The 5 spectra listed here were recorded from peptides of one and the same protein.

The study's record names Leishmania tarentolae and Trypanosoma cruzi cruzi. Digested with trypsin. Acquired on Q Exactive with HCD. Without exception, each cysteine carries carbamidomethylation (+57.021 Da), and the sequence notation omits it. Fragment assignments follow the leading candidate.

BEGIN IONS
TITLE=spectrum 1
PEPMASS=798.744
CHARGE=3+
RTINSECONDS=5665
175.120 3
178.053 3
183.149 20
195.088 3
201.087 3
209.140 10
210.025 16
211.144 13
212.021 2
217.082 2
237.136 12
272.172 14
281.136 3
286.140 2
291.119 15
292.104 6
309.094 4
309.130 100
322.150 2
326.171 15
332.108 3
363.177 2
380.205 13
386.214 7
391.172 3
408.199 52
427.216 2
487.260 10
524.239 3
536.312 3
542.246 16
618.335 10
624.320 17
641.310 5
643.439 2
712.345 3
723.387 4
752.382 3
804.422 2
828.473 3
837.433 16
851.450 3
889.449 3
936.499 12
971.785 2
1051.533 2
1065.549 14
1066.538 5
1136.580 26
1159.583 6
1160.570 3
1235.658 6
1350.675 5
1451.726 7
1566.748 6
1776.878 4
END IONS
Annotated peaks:
- b3, 309.130
- b4, 408.199
- y10, 1136.580
- PL-CO internal, 183.149
- y5, 624.320
- y7, 837.433
- PIDTD internal, 542.246
- PID internal, 326.171
- b3-H2O, 291.119
- y2, 272.172
- y9, 1065.549
- a4, 380.205
- PL internal, 211.144
- HV internal, 237.136
- y8, 936.499
- b6, 618.335
- HV-CO internal, 209.140
- y4, 487.260
- y3, 386.214
- y13, 1451.726
- y14, 1566.748
- b3-NH3, 292.104
- y11, 1235.658
- b11, 1159.583
- y12, 1350.675
- PIDTDV internal, 641.310
- y16, 1776.878
- y6, 723.387
- b4-NH3, 391.172
- b8, 828.473
- DTD internal, 332.108
- a3, 281.136
- y1, 175.120
- AE internal, 201.087
- GH internal, 195.088
- PIDT internal, 427.216
- DT internal, 217.082
- DVA internal, 286.140
Top candidate: NGHVPLPIDTDVAEVNVHTNPR (prob. 0.99)

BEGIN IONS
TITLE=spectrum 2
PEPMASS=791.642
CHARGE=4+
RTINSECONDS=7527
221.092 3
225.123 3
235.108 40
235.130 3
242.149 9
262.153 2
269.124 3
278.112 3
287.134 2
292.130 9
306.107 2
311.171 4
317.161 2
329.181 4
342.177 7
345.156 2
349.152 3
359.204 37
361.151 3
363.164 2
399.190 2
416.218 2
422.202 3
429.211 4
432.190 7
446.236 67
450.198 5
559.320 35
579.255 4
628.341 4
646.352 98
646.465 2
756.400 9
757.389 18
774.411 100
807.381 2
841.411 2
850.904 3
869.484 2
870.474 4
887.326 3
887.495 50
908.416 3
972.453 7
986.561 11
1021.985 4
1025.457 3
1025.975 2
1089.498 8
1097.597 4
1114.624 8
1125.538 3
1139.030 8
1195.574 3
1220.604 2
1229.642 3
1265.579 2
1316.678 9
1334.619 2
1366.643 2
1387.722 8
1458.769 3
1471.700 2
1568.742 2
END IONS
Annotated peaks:
- y7, 774.411
- y6, 646.352
- y4, 446.236
- y8, 887.495
- b2, 235.108
- y3, 359.204
- y5, 559.320
- y7-NH3, 757.389
- y9, 986.561
- LQ internal, 242.149
- y12, 1316.678
- b3, 292.130
- y7-H2O, 756.400
- b21(2+), 1089.498
- b22(2+), 1139.030
- y13, 1387.722
- y10, 1114.624
- y3-NH3, 342.177
- b5-H2O, 432.190
- b5, 450.198
- y4-NH3, 429.211
- QSI-H2O internal, 311.171
- y8-NH3, 870.474
- b6-H2O, 579.255
- y6-H2O, 628.341
- QSI internal, 329.181
- y10-NH3, 1097.597
- b4, 349.152
- y11, 1229.642
- a5, 422.202
- YG internal, 221.092
- YGG internal, 278.112
- y14, 1458.769
- b20(2+), 1025.457
- b23(2+), 1195.574
- b15, 1568.742
- FSQ internal, 363.164
- FSQ-H2O internal, 345.156
- y2, 262.153
- y8-H2O, 869.484
Top candidate: AYGGTFSQSIGERVDHAASDQVLQSLSPSR (prob. 0.99)

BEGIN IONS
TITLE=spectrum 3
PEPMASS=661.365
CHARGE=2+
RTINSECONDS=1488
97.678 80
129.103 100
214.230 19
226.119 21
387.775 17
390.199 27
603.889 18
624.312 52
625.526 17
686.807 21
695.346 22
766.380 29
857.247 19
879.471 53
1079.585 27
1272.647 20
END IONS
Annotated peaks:
- y1-H2O, 129.103
- y9, 879.471
- y6, 624.312
- y8, 766.380
- y11, 1079.585
- y4, 390.199
- y7, 695.346
- b2-NH3, 226.119
Top candidate: KNTVIAAPHGEGK (prob. 0.99)

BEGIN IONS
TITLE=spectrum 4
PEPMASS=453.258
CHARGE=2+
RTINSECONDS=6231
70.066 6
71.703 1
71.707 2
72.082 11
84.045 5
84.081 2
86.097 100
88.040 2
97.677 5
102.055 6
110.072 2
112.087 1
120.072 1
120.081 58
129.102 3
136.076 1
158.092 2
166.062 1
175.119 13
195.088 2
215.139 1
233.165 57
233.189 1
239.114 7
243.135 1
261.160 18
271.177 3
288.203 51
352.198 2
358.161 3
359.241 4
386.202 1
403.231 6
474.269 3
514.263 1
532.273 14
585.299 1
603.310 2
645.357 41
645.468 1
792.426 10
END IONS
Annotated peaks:
- immonium L/I, 86.097
- immonium F, 120.081
- a2, 233.165
- y2, 288.203
- y5, 645.357
- b2, 261.160
- y4, 532.273
- y1, 175.119
- y6, 792.426
- y3, 403.231
- immonium E, 102.055
- immonium E-H2O, 84.045
- y2-NH3, 271.177
- IED internal, 358.161
- y1-NH3, 158.092
- immonium D, 88.040
- IE-CO internal, 215.139
- IE internal, 243.135
- immonium R-NH3, 112.087
- y3-NH3, 386.202
- y4-H2O, 514.263
Top candidate: LFIEDLR (prob. 0.99)
Probably mixed in: THLSGPLRDEVEDALR [z=4] - b2 239.114, b3 352.198, y3 359.241, y4 474.269, y5 603.310

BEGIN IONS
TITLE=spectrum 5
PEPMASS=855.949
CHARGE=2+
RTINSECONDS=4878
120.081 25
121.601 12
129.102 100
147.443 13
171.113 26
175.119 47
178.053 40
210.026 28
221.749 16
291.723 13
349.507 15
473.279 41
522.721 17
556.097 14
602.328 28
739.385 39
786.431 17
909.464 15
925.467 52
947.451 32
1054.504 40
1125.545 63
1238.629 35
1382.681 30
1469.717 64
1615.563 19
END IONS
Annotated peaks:
- y13, 1469.717
- y9, 1125.545
- y7, 925.467
- y1, 175.119
- b5, 473.279
- y8, 1054.504
- y6, 739.385
- b11, 1238.629
- y12, 1382.681
- y5, 602.328
- AV internal, 171.113
- b8, 786.431
Top candidate: KLSGSLAEWHEAVQR (prob. 0.99)

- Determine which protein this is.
  Dead/DEAH box helicase-like protein (LtaPh_0908600, A0A640KF27, Leishmania tarentolae).

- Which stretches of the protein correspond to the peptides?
  AYGGTFSQSIGERVDHAASDQVLQSLSPSR (66-95), KNTVIAAPHGEGK (150-162), LFIEDLR (261-267), NGHVPLPIDTDVAEVNVHTNPR (371-392), KLSGSLAEWHEAVQR (393-407).

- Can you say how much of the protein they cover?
  Sequence coverage: 87/769 residues, 11%.